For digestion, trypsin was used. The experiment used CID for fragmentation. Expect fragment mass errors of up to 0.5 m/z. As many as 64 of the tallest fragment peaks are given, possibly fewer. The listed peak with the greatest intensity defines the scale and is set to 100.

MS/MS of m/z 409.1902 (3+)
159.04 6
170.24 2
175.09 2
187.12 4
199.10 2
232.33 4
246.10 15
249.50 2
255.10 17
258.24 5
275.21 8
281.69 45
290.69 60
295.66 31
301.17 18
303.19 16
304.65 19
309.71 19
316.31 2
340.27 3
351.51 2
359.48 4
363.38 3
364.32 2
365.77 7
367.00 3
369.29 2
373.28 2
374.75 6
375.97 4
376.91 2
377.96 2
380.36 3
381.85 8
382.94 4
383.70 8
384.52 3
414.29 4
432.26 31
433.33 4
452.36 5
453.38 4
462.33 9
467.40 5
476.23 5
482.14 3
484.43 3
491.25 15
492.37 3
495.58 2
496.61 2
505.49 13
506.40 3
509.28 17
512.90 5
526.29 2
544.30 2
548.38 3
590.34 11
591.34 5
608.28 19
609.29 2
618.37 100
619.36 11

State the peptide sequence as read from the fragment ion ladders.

Precursor m/z 409.1902, charge 3+, neutral mass 1224.549 Da.

y series read C-terminus first; origin at water plus a proton (19.018):
y1 175.09: +156.07 = R
y2 303.19: +128.10 = K/Q
y3 432.26: +129.07 = E
y4 618.37: +186.11 = W
Between the last y ion and the whole peptide (MH+): 607.19 = residues not identified by this step

b series (read from the N-terminus; start 1.007, a proton):
b2 275.21: +274.20 = a mass that would fit C(+57.02) + N, or H + H
b4 509.28: +234.07 = a mass that would fit A + Y, or F + S, or H + P, or M(+15.99) + S
b5 608.28: +99.00 = V

From these steps alone: [gap 274.20][gap 234.07]VWE(K/Q)R.

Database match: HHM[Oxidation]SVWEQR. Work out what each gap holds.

Gap 274.20 -> HH (274.118)
Gap 234.07 -> M[Oxidation]S (234.067)
The whole peptide comes to 1224.546 Da, against 1224.549 measured.

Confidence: 0.99
Labelled peaks:
175.09 → y1
303.19 → y2
432.26 → y3
618.37 → y4
309.71 → y4^2
275.21 → b2
509.28 → b4
255.10 → b4^2
608.28 → b5
304.65 → b5^2
462.33 → b7^2
414.29 → y3-H2O
491.25 → b4-H2O
246.10 → b4-H2O^2
590.34 → b5-H2O
295.66 → b5-H2O^2
159.04 → imm(W)
433.33 → y3 13C
492.37 → b4-H2O 13C
591.34 → b5-H2O 13C
609.29 → b5 13C
619.36 → y4 13C